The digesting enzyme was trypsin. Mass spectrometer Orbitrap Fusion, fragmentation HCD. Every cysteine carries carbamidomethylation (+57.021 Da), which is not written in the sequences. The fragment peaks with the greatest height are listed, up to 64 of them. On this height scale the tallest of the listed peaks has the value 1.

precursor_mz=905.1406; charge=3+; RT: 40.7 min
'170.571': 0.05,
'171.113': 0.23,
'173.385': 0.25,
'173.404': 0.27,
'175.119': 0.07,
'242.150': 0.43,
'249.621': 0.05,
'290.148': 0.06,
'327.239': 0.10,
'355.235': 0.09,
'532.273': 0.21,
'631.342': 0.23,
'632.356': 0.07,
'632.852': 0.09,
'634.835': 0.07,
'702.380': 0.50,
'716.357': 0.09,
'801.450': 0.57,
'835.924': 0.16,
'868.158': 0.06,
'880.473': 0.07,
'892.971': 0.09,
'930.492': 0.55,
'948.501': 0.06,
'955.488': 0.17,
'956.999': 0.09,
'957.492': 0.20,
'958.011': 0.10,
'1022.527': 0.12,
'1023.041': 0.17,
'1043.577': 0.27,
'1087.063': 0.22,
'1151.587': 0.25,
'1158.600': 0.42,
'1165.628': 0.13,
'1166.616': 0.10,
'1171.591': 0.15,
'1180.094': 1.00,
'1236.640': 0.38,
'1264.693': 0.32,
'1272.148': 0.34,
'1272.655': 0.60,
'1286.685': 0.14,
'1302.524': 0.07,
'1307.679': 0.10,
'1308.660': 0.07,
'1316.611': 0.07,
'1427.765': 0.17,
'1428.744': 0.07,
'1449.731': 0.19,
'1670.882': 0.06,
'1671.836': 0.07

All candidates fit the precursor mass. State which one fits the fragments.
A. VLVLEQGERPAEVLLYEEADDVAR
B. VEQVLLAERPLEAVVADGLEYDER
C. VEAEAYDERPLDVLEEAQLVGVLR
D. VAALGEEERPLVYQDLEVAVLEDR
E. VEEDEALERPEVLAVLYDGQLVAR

Select D (VAALGEEERPLVYQDLEVAVLEDR).

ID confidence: very strong
Peak identities:
ion	m/z
y20^2+	1180.094
y22^2+ 13C	1272.655
y7	801.450
y8	930.492
y6	702.380
b3	242.150
y10	1158.600
y21^2+	1236.640
y22^2+	1272.148
b12	1264.693
y9	1043.577
y19^2+	1151.587
b2	171.113
y5	631.342
y18^2+	1087.063
y4	532.273
y12	1449.731
b13	1427.765
b9	955.488
b15^2+	835.924
y20-17^2+	1171.591
b11	1165.628
y17^2+	1022.527
a4	327.239
y23^2+	1307.679
y16^2+	958.011
b4	355.235
b12^2+	632.852
y12-18^2+	716.357
b17^2+	956.999
y11-18^2+	634.835
y1	175.119
y2	290.148